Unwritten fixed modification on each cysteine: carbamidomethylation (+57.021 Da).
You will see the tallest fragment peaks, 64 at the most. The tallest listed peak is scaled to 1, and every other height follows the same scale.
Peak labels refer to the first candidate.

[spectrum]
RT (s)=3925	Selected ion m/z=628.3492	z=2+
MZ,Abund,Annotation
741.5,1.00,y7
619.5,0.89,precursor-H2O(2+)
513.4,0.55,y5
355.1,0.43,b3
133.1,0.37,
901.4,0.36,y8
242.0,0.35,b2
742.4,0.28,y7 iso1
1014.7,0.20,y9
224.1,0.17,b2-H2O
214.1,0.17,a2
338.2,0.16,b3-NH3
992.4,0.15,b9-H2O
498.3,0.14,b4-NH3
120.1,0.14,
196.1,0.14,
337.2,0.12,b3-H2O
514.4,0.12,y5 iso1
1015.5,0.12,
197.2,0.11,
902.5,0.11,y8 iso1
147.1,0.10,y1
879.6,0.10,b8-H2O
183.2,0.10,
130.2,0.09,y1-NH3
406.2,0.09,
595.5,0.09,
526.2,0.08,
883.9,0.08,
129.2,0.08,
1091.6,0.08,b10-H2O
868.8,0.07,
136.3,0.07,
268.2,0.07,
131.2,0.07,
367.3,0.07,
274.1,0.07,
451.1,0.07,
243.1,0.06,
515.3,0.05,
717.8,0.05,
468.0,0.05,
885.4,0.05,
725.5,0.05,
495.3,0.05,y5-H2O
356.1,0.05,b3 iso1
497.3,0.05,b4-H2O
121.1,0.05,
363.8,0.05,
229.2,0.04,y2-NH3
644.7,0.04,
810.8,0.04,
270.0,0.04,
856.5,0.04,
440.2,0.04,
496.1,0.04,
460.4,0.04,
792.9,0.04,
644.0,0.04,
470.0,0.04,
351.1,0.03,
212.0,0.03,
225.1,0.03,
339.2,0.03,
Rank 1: QLLCPMPGLVK (confident)
Modifications: only the fixed ones
Calculated mass: 1254.6828 Da
Precursor error: +0.8 ppm
Bond coverage: 5 of 10
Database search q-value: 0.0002
Neutral mass: 1254.684 Da
Order not shown by the fragments: Q1-L2, P5-M6, P7-V10

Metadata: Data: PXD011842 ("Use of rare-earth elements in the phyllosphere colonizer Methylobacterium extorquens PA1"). The sample is from Methylorubrum extorquens PA1. The sample: strain: PA1; material: bacterial cells. The proteins underwent trypsin digestion. The instrument in this experiment was Orbitrap Fusion; ions were fragmented by HCD. Expect fragment mass errors of up to 0.5 m/z.